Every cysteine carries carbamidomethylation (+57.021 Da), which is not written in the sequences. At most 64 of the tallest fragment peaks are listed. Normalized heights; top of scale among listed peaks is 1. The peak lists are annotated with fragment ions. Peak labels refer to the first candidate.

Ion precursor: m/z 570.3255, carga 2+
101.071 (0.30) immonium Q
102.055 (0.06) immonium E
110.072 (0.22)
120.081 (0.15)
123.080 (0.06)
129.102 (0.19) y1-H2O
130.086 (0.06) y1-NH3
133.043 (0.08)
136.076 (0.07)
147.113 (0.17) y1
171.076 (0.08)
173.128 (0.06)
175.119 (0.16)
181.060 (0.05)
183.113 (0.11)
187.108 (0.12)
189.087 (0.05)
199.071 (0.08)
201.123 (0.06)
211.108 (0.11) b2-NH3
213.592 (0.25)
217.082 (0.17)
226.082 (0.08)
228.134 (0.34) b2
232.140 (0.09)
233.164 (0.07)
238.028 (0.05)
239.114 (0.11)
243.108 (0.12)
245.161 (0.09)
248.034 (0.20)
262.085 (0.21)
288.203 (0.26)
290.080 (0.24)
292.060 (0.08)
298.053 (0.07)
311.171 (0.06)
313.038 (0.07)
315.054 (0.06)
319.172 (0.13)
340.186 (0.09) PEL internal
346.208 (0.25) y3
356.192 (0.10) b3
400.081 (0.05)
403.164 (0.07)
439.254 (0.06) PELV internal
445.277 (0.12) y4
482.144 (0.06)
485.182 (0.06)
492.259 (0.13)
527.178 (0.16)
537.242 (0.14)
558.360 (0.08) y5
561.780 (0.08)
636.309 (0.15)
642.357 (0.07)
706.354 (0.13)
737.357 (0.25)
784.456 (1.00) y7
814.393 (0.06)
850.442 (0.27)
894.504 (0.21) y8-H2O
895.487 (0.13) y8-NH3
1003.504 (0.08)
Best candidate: LNQPELVAQK 99%
Mass error: +1.6 ppm
Matched intensity: 37%
Bonds covered: 6 of 9
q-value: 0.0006
From protein: GA-binding protein alpha chain (GABPA, Q06546)
Taxon: Homo sapiens
Neutral mass: 1138.636 Da

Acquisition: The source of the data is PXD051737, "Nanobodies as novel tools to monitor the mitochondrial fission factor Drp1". Origin (species): Homo sapiens. Sample conditions: strain: U2OS; material: cell lysate pull-down (bound fraction); extract: nanotrap immunoprecipitation. The digesting enzyme was trypsin. Tandem mass spectra were obtained on Q Exactive HF. Multiply charged fragments may be listed at their singly charged m/z, since the data were charge-deconvoluted.